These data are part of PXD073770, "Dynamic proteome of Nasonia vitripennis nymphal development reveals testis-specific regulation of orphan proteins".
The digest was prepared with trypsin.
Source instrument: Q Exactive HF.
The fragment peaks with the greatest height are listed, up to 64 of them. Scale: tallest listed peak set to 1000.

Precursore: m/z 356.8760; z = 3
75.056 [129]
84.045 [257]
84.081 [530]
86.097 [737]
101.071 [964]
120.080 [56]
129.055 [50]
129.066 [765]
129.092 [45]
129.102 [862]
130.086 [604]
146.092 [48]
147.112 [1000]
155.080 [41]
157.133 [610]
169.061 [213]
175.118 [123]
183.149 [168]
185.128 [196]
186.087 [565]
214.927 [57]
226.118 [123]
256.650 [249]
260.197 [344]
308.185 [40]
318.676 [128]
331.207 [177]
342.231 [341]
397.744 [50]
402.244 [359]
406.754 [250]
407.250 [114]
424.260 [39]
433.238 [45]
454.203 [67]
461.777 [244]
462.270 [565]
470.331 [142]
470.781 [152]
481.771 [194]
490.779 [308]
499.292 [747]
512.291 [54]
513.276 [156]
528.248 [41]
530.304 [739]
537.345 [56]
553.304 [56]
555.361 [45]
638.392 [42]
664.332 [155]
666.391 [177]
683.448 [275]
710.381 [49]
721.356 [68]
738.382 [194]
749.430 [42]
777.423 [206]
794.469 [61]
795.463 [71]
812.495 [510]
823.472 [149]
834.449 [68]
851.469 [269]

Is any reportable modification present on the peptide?
No modifications to list.

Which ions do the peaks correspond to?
{"y1": 147.112, "y2": 260.197, "y4": 470.331, "y6": 683.448, "y6++": 342.231, "y7": 812.495, "y7++": 406.754, "y8++": 470.781, "y9++": 499.292, "b2": 129.066, "y1-H2O": 129.102, "y1-NH3": 130.086, "y7-NH3": 795.463, "y7-H2O++": 397.744, "y8-H2O++": 461.777, "y8-NH3++": 462.270, "y9-NH3++": 490.779, "a2": 101.071, "internal-GQ": 186.087, "imm. E-H2O": 84.045, "imm. K-NH3": 84.081, "imm. L/I": 86.097}

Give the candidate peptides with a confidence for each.
AGQEGRPILK
Certainty: 99%
Close rivals: nothing close

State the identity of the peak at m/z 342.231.
The signal at m/z 342.231 corresponds to y6++, namely the last 6 residues (GRPILK), charge 2+.

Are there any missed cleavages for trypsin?
No, none.

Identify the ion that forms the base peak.
Peak m/z 147.112 -> y1: the last residue (K), charge 1+.